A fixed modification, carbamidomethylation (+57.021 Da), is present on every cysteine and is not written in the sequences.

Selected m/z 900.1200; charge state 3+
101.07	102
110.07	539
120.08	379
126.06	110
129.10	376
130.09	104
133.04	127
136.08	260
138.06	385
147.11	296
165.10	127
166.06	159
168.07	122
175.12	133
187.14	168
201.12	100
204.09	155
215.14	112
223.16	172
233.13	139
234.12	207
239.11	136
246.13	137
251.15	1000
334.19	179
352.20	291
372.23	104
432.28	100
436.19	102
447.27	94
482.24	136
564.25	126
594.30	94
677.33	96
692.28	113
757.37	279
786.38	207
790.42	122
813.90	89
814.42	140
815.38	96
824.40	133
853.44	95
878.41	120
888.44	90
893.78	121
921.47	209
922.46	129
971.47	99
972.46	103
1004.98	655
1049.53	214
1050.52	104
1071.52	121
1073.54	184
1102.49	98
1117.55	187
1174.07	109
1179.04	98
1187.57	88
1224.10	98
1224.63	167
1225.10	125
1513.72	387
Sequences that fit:
* LHTIYQSVELPETHQMLLQTCR isolated at M+1 - more likely than not, 75%
* LHTIYQ(deam)SVELPETHQMLLQTCR - less likely, 15%
Either deamidation, or the instrument picked a heavier isotope.
Protein: Short-chain specific acyl-CoA dehydrogenase, mitochondrial (ACADS, P16219)
Measured neutral mass: 2697.338 Da (M+1 peak)
Matched peaks, assuming the first: {"y1+": 175.12, "y3+": 436.19, "y4+": 564.25, "y5+": 677.33, "y6+": 790.42, "y7+": 921.47, "y8+": 1049.53, "y12+": 1513.72, "y12++": 757.37, "y13++": 813.90, "y14++": 878.41, "y16++": 971.47, "y20++": 1224.10, "b2+": 251.15, "b3+": 352.20, "b3-H2O+": 334.19, "b4-H2O+": 447.27, "a2+": 223.16, "prec-H2O+++": 893.78, "int TI-CO": 187.14, "int TI": 215.14, "int HT": 239.11, "immonium Q": 101.07, "immonium H": 110.07, "immonium C(cam)": 133.04, "immonium Y": 136.08}

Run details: Sample from Homo sapiens. Sample conditions: material: ejaculated spermatozoa. Tandem mass spectra were obtained by HCD.